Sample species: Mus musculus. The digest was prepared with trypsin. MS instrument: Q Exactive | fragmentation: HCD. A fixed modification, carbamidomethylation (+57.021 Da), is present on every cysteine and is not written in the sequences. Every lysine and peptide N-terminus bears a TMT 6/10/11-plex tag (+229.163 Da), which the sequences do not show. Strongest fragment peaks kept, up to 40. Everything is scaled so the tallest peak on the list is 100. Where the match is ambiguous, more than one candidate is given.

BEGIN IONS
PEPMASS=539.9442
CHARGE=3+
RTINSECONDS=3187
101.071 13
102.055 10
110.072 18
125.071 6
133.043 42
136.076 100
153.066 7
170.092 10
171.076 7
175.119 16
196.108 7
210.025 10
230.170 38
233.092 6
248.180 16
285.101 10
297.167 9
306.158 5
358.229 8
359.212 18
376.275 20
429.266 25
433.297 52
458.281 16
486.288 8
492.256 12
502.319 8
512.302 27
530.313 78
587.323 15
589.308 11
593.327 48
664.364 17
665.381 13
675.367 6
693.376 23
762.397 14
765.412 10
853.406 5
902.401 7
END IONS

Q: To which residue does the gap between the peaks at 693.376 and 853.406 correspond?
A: The observed gap, 160.030, agrees with the residue mass of cysteine (C) with carbamidomethylation, 160.031.

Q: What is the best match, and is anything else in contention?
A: GAATYCTACGK
Confidence: almost certain

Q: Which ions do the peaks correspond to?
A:
376.275,y1 +K
433.297,y2 +G
593.327,y3 +C
297.167,y3++
664.364,y4 +A
765.412,y5 +T
358.229,b2 +GA
429.266,b3 +A
530.313,b4 +T
693.376,b5 +Y
853.406,b6 +C
512.302,b4-H2O
675.367,b5-H2O
502.319,a4
665.381,a5
133.043,imm C(cam)
136.076,imm Y
230.170,cleaved tag

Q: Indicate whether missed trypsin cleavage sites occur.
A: None present.

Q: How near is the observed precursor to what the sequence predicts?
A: The error is +3.2 ppm, given a calculated m/z of 539.9425.